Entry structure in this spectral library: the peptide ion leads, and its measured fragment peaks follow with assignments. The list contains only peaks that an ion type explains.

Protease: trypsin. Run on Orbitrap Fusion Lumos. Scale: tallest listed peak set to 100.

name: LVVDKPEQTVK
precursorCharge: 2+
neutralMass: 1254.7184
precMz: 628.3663
peaks:
- [101.071, 19, "Q immonium"]
- [129.102, 34, "y1-H2O"]
- [147.113, 15, "y1"]
- [185.165, 63, "a2"]
- [213.159, 49, "b2"]
- [701.383, 85, "y6"]
- [829.479, 29, "y7"]
- [944.507, 43, "y8"]
- [1043.569, 100, "y9"]
- [1142.641, 19, "y10"]
Assignment confidence: 0.99

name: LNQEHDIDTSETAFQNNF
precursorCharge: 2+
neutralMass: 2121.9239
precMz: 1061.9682
peaks:
- [101.071, 14, "Q immonium"]
- [120.081, 75, "F immonium"]
- [229.092, 23, "int. NN"]
- [243.108, 25, "int. NQ"]
- [253.092, 12, "int. HD"]
- [276.134, 47, "int. FQ"]
- [280.130, 13, "y2"]
- [377.142, 25, "y3-NH3"]
- [382.134, 11, "int. EHD"]
- [394.170, 15, "y3"]
- [481.205, 11, "int. HDID"]
- [504.219, 22, "y4-H2O"]
- [505.206, 26, "y4-NH3"]
- [622.293, 31, "b5"]
- [652.270, 14, "y5-NH3"]
- [720.298, 13, "b6-NH3"]
- [737.319, 100, "b6"]
- [850.401, 62, "b7"]
- [965.427, 62, "b8"]
- [1048.465, 22, "b9-H2O"]
- [1066.479, 30, "b9"]
- [1135.498, 22, "b10-H2O"]
- [1153.505, 15, "b10"]
- [1264.537, 28, "b11-H2O"]
- [1282.549, 23, "b11"]
- [1365.590, 69, "b12-H2O"]
- [1383.593, 15, "b12"]
- [1436.629, 28, "b13-H2O"]
- [1454.642, 23, "b13"]
Assignment confidence: 0.99

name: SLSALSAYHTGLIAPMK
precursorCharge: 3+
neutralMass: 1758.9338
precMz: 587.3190
peaks:
- [110.071, 5, "H immonium"]
- [129.102, 4, "y1-H2O"]
- [130.086, 4, "y1-NH3"]
- [131.081, 5, "int. SA-CO"]
- [147.113, 10, "y1"]
- [159.076, 5, "int. SA"]
- [173.128, 100, "a2"]
- [201.123, 23, "b2"]
- [254.150, 4, "int. LSA-H2O"]
- [270.144, 6, "b3-H2O"]
- [272.160, 5, "int. LSA"]
- [278.152, 5, "y2"]
- [288.155, 4, "b3"]
- [341.182, 8, "b4-H2O"]
- [375.205, 37, "y3"]
- [446.242, 15, "y4"]
- [729.429, 7, "y7"]
- [830.475, 16, "y8"]
- [949.527, 5, "y9-H2O"]
- [967.536, 26, "y9"]
- [1130.602, 15, "y10"]
- [1288.669, 25, "y12"]
- [1383.746, 4, "y13-H2O"]
- [1401.746, 15, "y13"]
- [1472.789, 13, "y14"]
- [1541.808, 7, "y15-H2O"]
- [1559.822, 36, "y15"]
Assignment confidence: 0.99